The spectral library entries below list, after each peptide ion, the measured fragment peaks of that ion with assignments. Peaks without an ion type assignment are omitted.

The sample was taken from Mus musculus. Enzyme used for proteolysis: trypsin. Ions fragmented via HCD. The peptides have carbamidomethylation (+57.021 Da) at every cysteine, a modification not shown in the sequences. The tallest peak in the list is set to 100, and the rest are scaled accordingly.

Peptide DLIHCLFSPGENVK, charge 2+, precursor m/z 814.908
110.072 100 Imm-H
120.081 13 Imm-F
129.102 28 y1-H2O
130.086 21 y1-NH3
147.113 33 y1
155.081 8 internal PG
201.124 26 a2
229.118 13 b2
251.150 10 internal IH
298.097 29 internal HC
360.225 7 y3
398.167 11 internal PGEN
479.262 13 b4
639.291 21 b5
643.340 61 y6
644.309 24 y11²⁺
730.371 30 y7
871.444 8 a7
877.439 17 y8
899.442 9 b7
990.523 13 y9
1150.552 22 y10
Assignment confidence: 0.99

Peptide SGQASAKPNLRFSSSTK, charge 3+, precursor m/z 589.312
101.071 38 Imm-Q
101.108 2 Imm-K
117.066 10 a2
120.081 2 Imm-F
129.102 100 y1-H2O
130.087 16 y1-NH3
145.061 21 b2
147.113 18 y1
230.150 2 y2-H2O
245.125 3 a3
248.161 6 y2
256.093 2 b3-NH3
273.119 18 b3
287.172 3 internal SAK
344.156 4 b4
481.290 2 internal PNLR
560.301 3 y16³⁺
568.807 15 y10²⁺
632.854 5 y11²⁺
633.355 5 y11²⁺ isotope
656.328 2 y6
668.374 2 y12²⁺
668.874 3 y12²⁺ isotope
711.890 10 y13²⁺
738.402 2 y14-H2O²⁺
747.408 7 y14²⁺
747.909 9 y14²⁺ isotope
1039.554 2 y9
1118.592 3 y10-H2O
1119.589 4 y10-NH3
1136.607 25 y10
Assignment confidence: 0.99